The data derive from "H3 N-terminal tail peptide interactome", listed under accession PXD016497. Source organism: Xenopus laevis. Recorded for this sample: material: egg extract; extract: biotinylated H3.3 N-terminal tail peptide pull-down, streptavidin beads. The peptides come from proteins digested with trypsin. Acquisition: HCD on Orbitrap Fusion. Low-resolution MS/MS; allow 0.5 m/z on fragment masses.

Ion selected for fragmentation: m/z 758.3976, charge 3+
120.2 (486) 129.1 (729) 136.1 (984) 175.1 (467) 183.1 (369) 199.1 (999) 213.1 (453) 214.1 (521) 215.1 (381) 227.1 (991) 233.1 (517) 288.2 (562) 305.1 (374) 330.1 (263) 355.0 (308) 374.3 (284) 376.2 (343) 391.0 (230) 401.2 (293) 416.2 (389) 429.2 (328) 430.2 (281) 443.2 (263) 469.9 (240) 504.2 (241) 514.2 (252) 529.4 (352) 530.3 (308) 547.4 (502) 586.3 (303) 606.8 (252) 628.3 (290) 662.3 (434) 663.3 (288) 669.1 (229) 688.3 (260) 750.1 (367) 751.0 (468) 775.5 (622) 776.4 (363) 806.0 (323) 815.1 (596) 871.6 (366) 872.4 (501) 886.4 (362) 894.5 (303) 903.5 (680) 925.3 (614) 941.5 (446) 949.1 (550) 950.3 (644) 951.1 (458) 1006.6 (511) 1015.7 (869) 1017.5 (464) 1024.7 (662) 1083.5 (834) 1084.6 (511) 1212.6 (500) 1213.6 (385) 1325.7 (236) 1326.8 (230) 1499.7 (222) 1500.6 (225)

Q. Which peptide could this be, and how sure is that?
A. ILFSALESSLEGTSGHDLIQR
How sure: 99%

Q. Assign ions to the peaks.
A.
- a2, 199.1
- b2, 227.1
- y10, 1083.5
- y18++, 950.3
- y8, 925.3
- y15++, 815.1
- y10 M+1, 1084.6
- y11, 1212.6
- imm F, 120.2
- y1, 175.1
- y3, 416.2
- y11 M+1, 1213.6
- y16++, 871.6
- y4, 529.4
- b3, 374.3
- b4-H2O, 443.2
- b5-H2O or y9++, 514.2
- y11++, 606.8
- a5, 504.2
- y12, 1325.7
- y12 M+1, 1326.8
- y14 M+1, 1500.6
- y14, 1499.7

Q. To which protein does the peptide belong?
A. ubiquitin carboxyl-terminal hydrolase 40 isoform X1 (usp40.L, A0A1L8EWK0), residues 142 to 162.

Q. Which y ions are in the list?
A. y1, y3, y4, y8, y10, y11, y12, y14, y15, y16 and y18.